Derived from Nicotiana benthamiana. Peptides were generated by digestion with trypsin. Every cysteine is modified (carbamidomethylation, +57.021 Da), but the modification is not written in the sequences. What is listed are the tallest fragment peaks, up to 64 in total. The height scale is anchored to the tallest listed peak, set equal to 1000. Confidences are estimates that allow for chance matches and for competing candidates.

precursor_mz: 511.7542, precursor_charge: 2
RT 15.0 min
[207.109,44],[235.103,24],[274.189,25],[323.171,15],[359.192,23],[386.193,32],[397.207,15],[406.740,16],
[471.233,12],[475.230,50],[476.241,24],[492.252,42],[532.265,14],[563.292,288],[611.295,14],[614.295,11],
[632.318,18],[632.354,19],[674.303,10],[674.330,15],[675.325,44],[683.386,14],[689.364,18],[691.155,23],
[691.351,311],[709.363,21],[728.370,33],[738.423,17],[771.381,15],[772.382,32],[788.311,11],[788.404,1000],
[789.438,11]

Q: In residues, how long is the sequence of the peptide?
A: Residue count: 8.

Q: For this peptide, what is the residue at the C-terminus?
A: It is arginine (R).

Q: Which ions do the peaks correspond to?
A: a2 = 207.109; y2 = 274.189; y6-NH3 2+ = 386.193; y3-NH3 = 475.230; y7 2+ = 476.241; y3 = 492.252; y4 = 563.292; internal PQAW(diox)V = 614.295; y5-NH3 = 674.330; y5 = 691.351; y6-NH3 = 771.381; y6 = 788.404

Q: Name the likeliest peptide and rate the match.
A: AYPQAW(diox)VR - 85%